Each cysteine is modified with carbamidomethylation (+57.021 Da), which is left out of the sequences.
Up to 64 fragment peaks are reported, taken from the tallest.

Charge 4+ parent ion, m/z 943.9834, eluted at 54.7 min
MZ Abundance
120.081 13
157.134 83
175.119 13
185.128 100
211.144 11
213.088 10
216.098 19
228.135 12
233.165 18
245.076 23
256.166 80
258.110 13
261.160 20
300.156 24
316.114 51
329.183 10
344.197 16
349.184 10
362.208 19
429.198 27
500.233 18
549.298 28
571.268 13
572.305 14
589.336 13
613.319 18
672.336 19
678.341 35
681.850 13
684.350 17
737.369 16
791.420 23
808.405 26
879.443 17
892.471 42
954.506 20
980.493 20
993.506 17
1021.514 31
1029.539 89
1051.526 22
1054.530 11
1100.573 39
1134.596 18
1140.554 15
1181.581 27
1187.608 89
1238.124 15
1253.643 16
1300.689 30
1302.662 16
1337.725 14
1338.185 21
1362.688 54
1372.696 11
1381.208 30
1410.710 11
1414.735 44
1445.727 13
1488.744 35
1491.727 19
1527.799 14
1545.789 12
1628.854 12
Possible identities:
1. ALALDEAISQSAQITEFHDKIEPMLETLESLSSR - 0.99
Formula: C163H266N42O58S
Theoretical neutral mass: 3771.8877 Da
Share of listed intensity explained: 51%
Backbone bonds with an ion: 17 of 33
Source protein: Microtubule actin crosslinking factor 1 (MACF1, A0AAA9S484)
Location: 5912-5945
Species: Bos taurus
Measured neutral mass: 3771.904 Da
Residues the ladder does not order: A1-L2, L4-E6, S9-Q13, T15-I21, P23-M24, S30-L31
Annotation: 120.081 is immonium F, 157.134 is a2, 175.119 is y1, 185.128 is b2, 216.098 is SQ internal, 245.076 is DE internal, 256.166 is b3, 300.156 is ALD internal, 316.114 is DEA internal, 329.183 is ISQ internal, 349.184 is y3, 429.198 is ALDE internal, 549.298 is y5, 613.319 is b6, 678.341 is y6, 681.850 is y12^2+, 684.350 is b7, 737.369 is y13-H2O^2+, 791.420 is y7, 892.471 is y8, 1021.514 is y9, 1134.596 is y10, 1181.581 is y20^2+, 1238.124 is y21^2+, 1362.688 is y12, 1488.744 is y26^2+, 1491.727 is y13

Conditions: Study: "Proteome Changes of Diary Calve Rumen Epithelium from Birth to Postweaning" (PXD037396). The specimen is from Bos taurus. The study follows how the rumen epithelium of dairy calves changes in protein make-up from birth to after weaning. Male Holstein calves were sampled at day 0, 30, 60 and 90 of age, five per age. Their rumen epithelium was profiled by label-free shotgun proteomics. Conditions of this sample: strain: Holstein; material: rumen epithelium. Digested with trypsin. MS/MS on Q Exactive HF, fragmentation by HCD.